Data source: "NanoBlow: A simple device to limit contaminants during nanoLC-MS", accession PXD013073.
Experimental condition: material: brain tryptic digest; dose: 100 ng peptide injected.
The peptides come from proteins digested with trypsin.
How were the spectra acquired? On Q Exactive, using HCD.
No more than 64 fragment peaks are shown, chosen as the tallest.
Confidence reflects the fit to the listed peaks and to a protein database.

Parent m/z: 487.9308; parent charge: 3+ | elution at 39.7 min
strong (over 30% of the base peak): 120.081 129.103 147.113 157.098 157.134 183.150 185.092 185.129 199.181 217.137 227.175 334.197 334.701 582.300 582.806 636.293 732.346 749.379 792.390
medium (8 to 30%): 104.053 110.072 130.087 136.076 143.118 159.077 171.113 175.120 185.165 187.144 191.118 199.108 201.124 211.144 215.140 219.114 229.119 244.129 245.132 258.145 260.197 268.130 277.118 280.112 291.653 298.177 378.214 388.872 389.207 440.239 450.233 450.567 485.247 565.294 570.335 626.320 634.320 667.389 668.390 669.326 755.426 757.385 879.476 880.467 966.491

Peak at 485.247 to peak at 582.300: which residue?
Gap 97.053: proline (P), residue mass 97.053.

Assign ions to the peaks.
147.113,y1
485.247,y4
582.300,y5
291.653,y5(2+)
669.326,y6
879.476,y8
440.239,y8(2+)
966.491,y9
582.806,y11(2+)
388.872,y11(3+)
626.320,y12(2+)
450.233,y13(3+)
211.144,b2
298.177,b3
880.467,b9
129.103,y1-H2O
130.087,y1-NH3
244.129,y2-NH3
565.294,b6-H2O
183.150,a2
110.072,imm(H)
389.207,y11(3+) iso1
450.567,y13(3+) iso1

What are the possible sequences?
* LPSPTSPLSPHSNK, 99%